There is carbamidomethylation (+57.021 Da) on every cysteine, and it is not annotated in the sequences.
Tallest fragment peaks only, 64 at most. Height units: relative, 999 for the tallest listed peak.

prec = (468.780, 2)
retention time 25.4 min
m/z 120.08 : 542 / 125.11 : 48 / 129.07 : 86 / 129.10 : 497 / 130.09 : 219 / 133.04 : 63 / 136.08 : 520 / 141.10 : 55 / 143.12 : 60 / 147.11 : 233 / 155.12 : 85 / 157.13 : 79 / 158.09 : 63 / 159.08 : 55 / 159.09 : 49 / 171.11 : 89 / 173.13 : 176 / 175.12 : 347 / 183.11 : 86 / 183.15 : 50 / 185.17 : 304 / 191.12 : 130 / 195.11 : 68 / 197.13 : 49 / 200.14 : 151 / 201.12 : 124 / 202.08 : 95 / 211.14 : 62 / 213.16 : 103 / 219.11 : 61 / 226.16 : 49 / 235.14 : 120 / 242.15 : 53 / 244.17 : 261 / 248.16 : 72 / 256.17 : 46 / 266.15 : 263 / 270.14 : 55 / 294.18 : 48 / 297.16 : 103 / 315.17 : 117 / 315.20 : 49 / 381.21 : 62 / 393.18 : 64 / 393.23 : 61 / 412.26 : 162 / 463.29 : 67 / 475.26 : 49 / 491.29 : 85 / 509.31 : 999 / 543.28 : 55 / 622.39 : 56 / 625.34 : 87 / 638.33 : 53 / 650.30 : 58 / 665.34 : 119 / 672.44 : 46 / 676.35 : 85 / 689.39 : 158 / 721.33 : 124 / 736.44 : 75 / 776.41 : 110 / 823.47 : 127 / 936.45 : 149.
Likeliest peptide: LSNIPPAPK
Assignment confidence: 0.99
Not ruled out: none close
Modifications: none | Molecular formula: C43H73N11O12 | Backbone bonds with an ion: 8 of 8 | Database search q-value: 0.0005 | Order taken from the database: none
Ion assignments: 129.10 = y1-H2O, 130.09 = y1-NH3, 147.11 = y1, 173.13 = a2, 183.11 = b2-H2O, 201.12 = b2, 226.16 = y2-H2O, 244.17 = y2, 266.15 = internal PPA, 297.16 = b3-H2O, 315.17 = b3, 315.20 = y3, 412.26 = y4, 509.31 = y5, 622.39 = y6, 736.44 = y7, 823.47 = y8

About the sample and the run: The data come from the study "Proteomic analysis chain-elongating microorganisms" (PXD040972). Conditions of this sample: organism: Clostridium kluyveri-dominated enrichment culture; material: cell pellet; medium: mineral medium. Digestion: trypsin. Fragment spectra were generated by HCD and measured on Q Exactive.